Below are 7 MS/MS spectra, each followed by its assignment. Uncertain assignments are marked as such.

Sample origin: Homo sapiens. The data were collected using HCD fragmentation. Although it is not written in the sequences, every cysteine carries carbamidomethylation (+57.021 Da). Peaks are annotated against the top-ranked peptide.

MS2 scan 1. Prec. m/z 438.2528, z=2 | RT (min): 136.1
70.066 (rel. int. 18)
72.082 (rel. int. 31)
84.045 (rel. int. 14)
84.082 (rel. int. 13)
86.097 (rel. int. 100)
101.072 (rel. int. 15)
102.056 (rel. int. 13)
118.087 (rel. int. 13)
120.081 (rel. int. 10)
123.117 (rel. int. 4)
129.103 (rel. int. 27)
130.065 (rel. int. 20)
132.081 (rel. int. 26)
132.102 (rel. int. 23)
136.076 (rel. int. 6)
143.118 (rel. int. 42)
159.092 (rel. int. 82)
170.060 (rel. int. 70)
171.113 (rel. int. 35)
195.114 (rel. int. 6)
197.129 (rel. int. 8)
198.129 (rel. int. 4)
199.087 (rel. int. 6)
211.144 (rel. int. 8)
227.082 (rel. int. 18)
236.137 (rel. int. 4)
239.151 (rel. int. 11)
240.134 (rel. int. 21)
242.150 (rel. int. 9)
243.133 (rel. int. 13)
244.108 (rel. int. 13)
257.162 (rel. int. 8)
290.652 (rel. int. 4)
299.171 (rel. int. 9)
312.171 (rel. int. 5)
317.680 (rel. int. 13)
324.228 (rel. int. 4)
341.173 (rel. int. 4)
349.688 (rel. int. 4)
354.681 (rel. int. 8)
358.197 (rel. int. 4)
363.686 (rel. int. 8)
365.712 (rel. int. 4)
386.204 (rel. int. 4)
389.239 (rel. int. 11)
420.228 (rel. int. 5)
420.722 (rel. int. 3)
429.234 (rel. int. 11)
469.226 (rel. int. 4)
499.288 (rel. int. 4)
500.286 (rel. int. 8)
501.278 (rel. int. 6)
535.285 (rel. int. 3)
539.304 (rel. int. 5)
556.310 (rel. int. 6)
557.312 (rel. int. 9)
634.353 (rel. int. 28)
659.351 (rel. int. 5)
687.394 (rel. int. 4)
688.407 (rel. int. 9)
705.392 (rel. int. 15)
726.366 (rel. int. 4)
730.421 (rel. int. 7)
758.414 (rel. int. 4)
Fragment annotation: {"535.285": "b5", "129.103": "y1-H2O", "688.407": "y7-NH3", "420.228": "b4-H2O", "70.066": "imm P", "72.082": "imm V", "84.045": "imm Q-NH3", "84.082": "imm K-NH3", "101.072": "imm Q"}
Best hit: [Acetyl]-QAPVPPPK
Posterior probability: 30%

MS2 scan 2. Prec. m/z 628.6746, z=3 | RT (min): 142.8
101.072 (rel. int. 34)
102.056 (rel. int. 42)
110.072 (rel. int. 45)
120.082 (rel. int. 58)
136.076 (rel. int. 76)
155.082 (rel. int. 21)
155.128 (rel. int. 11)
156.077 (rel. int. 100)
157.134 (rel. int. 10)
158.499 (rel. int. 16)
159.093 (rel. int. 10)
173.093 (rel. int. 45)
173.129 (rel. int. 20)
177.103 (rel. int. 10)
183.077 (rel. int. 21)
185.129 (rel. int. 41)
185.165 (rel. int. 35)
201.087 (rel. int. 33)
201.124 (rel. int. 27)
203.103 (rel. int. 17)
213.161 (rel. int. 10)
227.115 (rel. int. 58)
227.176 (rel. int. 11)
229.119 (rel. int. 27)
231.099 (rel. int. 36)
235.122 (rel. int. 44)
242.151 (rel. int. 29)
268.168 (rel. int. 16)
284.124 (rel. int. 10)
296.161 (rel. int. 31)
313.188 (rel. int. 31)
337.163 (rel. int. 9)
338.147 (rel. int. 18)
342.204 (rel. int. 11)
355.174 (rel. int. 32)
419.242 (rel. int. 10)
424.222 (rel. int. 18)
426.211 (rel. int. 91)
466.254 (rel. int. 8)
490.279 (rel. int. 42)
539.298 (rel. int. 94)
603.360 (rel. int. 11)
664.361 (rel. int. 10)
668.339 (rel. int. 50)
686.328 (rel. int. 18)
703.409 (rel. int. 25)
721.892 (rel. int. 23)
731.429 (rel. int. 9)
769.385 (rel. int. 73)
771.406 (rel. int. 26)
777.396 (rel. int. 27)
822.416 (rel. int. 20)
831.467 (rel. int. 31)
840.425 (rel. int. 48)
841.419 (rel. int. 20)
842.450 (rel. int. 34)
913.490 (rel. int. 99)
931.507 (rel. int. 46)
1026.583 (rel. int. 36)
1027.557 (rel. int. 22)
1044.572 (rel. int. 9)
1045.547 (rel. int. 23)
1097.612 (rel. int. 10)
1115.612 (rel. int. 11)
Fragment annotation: {"156.077": "y1 +H", "227.115": "y2 +A", "355.174": "y3 +Q", "426.211": "y4 +A", "539.298": "y5 +L", "668.339": "y6 +E", "769.385": "y7 +T", "840.425": "y8 +A", "721.892": "y14++", "201.087": "b2 +EA", "931.507": "b9", "466.254": "b9++", "337.163": "y3-H2O", "338.147": "y3-NH3", "822.416": "y8-H2O", "183.077": "b2-H2O", "296.161": "b3-H2O", "424.222": "b4-H2O", "913.490": "b9-H2O", "1026.583": "b10-H2O", "1027.557": "b10-NH3", "1097.612": "b11-H2O", "664.361": "b13-H2O++", "102.056": "a1", "173.093": "a2", "157.134": "int(AL-CO)", "185.129": "int(AL)", "203.103": "int(TE-CO)", "231.099": "int(TE)", "235.122": "int(PH)", "242.151": "int(LQ)", "313.188": "int(ALQ)", "419.242": "int(PHLA)", "490.279": "int(PHLAA)", "603.360": "int(PHLAAI)", "101.072": "imm Q", "110.072": "imm H"}
Best hit: EALQPHLAAIATELAQAH
Posterior probability: 99%
Mass error: +6.3 ppm
Species: Homo sapiens
Order taken from the database: E1-A2, L3-Q4, P5-A9

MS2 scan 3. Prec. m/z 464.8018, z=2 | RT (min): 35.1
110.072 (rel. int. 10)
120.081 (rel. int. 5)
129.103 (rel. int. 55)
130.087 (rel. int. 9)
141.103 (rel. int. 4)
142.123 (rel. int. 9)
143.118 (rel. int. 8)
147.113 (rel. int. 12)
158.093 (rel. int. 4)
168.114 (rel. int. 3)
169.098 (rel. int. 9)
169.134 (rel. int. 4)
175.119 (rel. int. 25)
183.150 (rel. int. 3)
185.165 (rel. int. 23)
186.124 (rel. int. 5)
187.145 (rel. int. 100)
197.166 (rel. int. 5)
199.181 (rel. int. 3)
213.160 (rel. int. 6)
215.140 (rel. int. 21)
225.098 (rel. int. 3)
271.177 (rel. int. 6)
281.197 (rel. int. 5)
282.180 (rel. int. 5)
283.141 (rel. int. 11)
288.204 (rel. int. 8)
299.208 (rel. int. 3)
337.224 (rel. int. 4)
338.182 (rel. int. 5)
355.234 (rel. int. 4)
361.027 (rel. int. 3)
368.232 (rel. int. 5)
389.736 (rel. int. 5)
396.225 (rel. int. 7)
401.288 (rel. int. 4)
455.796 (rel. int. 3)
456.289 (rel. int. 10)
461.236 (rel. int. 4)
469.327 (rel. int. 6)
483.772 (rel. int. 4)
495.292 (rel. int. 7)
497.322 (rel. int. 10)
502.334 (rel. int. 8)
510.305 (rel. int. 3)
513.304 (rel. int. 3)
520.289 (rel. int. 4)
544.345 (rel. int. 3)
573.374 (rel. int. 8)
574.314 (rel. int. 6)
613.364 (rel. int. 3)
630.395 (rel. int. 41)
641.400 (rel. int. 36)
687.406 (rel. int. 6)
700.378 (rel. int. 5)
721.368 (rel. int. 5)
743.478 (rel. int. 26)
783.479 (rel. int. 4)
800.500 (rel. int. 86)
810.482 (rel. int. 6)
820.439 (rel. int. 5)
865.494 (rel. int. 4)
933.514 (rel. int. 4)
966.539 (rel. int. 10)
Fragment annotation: {"175.119": "y1 +R", "288.204": "y2 +L", "401.288": "y3 +L", "502.334": "y4 +T", "573.374": "y5 +A", "630.395": "y6 +G", "743.478": "y7 +L", "800.500": "y8 +G", "186.124": "b2 +KG", "299.208": "b3 +L", "641.400": "b7", "158.093": "y1-NH3", "271.177": "y2-NH3", "613.364": "y6-NH3", "783.479": "y8-NH3", "168.114": "b2-H2O", "169.098": "b2-NH3", "281.197": "b3-H2O", "282.180": "b3-NH3", "510.305": "b6-H2O", "455.796": "prec-H2O++", "456.289": "prec-NH3++", "187.145": "int(TL-CO)", "215.140": "int(TL)"}
Best hit: KGLGATLLR
Posterior probability: 99%
Mass error: +2.7 ppm
Species: Homo sapiens
Order taken from the database: none

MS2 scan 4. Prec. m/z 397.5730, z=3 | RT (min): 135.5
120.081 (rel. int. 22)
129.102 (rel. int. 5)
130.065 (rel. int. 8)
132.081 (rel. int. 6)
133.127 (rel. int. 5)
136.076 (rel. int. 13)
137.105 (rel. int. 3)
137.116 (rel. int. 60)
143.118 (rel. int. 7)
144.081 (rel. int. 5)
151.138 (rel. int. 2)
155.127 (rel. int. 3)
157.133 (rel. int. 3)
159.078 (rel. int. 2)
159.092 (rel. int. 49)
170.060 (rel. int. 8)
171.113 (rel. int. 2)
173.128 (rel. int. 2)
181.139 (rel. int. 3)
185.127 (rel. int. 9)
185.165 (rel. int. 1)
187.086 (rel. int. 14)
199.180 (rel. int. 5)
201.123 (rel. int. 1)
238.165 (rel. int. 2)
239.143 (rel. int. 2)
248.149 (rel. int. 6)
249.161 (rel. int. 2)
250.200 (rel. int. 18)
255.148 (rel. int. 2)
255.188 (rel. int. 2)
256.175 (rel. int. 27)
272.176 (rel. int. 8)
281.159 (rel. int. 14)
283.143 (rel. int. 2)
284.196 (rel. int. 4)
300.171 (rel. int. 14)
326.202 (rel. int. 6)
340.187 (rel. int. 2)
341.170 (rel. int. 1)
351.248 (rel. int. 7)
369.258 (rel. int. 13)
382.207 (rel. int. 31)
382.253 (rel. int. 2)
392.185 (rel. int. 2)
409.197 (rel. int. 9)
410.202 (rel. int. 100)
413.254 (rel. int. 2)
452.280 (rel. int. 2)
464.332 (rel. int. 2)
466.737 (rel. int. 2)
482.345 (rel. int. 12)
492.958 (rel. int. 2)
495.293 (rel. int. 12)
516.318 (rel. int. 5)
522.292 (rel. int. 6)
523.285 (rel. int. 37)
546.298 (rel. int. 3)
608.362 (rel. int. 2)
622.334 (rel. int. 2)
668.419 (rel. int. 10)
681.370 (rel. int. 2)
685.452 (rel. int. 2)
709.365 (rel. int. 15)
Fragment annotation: {"159.078": "y2-H2O", "464.332": "b4-H2O", "382.253": "b7-NH3++", "129.102": "a1", "136.076": "imm Y"}
Best hit: [Carbamyl]-IVLLGKIYAGT
Posterior probability: 60%

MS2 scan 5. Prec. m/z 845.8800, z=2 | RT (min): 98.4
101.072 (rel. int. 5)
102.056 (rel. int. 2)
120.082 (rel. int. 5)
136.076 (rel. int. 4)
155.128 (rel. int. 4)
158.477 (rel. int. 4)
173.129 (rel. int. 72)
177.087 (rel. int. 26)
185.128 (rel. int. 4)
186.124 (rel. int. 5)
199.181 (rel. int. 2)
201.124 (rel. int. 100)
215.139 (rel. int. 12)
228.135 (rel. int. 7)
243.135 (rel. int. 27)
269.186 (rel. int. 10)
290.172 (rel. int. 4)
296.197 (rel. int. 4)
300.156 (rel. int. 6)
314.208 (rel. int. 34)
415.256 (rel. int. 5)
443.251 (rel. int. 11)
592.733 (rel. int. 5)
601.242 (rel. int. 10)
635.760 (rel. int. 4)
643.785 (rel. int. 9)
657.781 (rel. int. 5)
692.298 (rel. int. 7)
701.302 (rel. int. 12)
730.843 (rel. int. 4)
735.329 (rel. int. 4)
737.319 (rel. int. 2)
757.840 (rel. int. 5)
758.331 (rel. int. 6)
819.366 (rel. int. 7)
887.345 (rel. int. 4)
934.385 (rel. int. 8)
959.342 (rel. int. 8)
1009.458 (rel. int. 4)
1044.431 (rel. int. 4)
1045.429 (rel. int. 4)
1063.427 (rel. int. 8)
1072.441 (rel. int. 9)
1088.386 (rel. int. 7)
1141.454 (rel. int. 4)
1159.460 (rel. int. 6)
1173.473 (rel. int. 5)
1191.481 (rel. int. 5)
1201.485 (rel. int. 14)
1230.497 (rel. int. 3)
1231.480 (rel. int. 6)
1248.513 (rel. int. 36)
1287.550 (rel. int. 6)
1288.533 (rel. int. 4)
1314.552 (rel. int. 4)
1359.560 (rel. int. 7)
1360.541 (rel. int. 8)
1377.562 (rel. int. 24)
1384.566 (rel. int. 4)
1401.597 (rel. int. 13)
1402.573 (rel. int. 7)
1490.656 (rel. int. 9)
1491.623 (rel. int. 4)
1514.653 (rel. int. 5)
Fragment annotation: {"177.087": "y2 +SA", "290.172": "y3 +L", "819.366": "y7", "934.385": "y8 +D", "1063.427": "y9 +E", "1191.481": "y10 +Q", "1248.513": "y11 +G", "1377.562": "y12 +E", "1490.656": "y13 +L", "201.124": "b2 +SL", "314.208": "b3 +L", "443.251": "b4 +E", "1009.458": "b9", "1287.550": "b11 +YN[Deamidated]", "1401.597": "b12 +N", "701.302": "b12++", "757.840": "b13++ +L", "1045.429": "y9-H2O", "1173.473": "y10-H2O", "1230.497": "y11-H2O", "1231.480": "y11-NH3", "1359.560": "y12-H2O", "1360.541": "y12-NH3", "737.319": "y13-NH3++", "296.197": "b3-H2O", "635.760": "b11-NH3++", "1384.566": "b12-NH3", "692.298": "b12-H2O++", "173.129": "a2", "415.256": "a4", "215.139": "int(LE-CO)", "228.135": "int(NL)", "243.135": "int(LE)", "300.156": "int(LEG)", "101.072": "imm Q", "102.056": "imm E", "136.076": "imm Y"}
Best hit: SLLEGQEDHYN[Deamidated]NLSA
Posterior probability: 50%
Alternative assignments: SLLEGQEDHYNN[Deamidated]LSA, 40%
Species: Homo sapiens

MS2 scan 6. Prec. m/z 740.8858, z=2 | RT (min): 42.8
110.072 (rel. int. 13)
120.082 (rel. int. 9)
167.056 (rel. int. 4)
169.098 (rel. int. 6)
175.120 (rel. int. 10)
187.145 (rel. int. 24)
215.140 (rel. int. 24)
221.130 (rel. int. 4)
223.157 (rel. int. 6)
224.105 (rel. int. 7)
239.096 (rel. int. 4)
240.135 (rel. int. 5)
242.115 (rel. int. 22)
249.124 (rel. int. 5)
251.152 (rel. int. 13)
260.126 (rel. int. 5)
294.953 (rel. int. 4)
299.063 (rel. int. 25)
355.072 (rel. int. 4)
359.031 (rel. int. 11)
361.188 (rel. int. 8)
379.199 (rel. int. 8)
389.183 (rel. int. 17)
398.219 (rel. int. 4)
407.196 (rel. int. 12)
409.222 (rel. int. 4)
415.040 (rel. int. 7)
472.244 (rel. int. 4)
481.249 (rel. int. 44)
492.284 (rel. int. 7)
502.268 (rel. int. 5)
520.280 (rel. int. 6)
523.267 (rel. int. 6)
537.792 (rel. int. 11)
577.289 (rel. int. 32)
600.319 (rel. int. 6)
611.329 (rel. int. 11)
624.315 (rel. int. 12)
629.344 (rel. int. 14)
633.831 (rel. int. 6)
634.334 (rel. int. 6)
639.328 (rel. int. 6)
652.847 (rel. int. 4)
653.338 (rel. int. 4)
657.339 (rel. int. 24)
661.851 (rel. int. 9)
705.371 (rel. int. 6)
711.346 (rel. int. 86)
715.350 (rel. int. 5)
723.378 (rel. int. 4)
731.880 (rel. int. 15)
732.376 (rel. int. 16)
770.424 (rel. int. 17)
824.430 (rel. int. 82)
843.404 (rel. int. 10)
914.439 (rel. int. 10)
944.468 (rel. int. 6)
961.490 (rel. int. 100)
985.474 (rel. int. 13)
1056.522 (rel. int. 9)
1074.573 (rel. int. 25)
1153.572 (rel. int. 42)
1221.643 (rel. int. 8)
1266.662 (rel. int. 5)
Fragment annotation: {"175.120": "y1 +R", "409.222": "y3 +SF", "523.267": "y4 +N", "624.315": "y5 +T", "711.346": "y6 +S", "824.430": "y7 +L", "961.490": "y8 +H", "481.249": "y8++", "1074.573": "y9 +L", "537.792": "y9++", "1221.643": "y10 +F", "611.329": "y10++", "661.851": "y11++ +T", "705.371": "y12++ +S", "260.126": "b3 +AST", "407.196": "b4 +F", "520.280": "b5 +L", "657.339": "b6 +H", "770.424": "b7 +L", "944.468": "y8-NH3", "472.244": "y8-H2O++", "652.847": "y11-H2O++", "653.338": "y11-NH3++", "242.115": "b3-H2O", "389.183": "b4-H2O", "502.268": "b5-H2O", "639.328": "b6-H2O", "379.199": "a4", "492.284": "a5", "629.344": "a6", "731.880": "prec-H2O++", "732.376": "prec-NH3++", "221.130": "int(TF-CO)", "223.157": "int(LH-CO)", "249.124": "int(TF)", "251.152": "int(LH)", "398.219": "int(FLH)", "110.072": "imm H", "120.082": "imm F"}
Best hit: ASTFLHLSTNSFR
Posterior probability: 99%
Mass error: +6.8 ppm
Species: Homo sapiens
Order taken from the database: S11-F12

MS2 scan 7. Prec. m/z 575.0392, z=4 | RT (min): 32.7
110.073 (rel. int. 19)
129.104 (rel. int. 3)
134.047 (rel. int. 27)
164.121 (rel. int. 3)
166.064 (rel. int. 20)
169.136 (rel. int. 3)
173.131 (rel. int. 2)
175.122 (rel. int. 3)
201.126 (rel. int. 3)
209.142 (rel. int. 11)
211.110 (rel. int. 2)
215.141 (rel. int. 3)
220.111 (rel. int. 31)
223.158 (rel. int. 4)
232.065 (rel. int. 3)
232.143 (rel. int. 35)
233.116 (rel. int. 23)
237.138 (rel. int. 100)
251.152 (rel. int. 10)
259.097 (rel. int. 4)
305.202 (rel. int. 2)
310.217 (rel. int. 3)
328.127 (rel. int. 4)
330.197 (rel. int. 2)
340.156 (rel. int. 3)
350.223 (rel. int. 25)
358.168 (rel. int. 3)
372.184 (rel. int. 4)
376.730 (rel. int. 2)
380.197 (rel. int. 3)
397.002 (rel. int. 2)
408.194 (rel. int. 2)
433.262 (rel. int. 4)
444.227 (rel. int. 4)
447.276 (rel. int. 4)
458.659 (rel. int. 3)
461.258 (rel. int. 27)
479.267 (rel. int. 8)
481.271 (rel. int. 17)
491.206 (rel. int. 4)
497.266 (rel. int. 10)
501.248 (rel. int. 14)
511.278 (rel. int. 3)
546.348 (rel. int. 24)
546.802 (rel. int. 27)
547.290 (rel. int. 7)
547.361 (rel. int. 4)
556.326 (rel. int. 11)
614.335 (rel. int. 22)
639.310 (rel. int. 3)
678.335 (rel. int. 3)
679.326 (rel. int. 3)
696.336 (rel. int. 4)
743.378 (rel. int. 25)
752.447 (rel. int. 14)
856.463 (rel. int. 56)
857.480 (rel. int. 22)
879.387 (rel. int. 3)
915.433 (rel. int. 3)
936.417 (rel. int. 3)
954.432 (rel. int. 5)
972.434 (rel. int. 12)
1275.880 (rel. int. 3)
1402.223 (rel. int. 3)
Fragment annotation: {"175.122": "y1 +R", "232.143": "y2 +G", "444.227": "y4 +PD", "501.248": "y5 +G", "614.335": "y6 +I", "743.378": "y7 +E", "856.463": "y8 +I", "497.266": "y9++ +H", "546.802": "y10++ +V", "350.223": "int(VHI)", "380.197": "int(HIE)", "479.267": "int(VHIE)", "110.073": "imm H"}
Best hit: N[Deamidated]FFSPLNPMRVHIEIGPDGR
Posterior probability: 40%
Alternative assignments: NFFSPLN[Deamidated]PMRVHIEIGPDGR, 35%; NFFSPLNPMRVHIEIGPDGR as its M+1 isotope, 15%
Species: Homo sapiens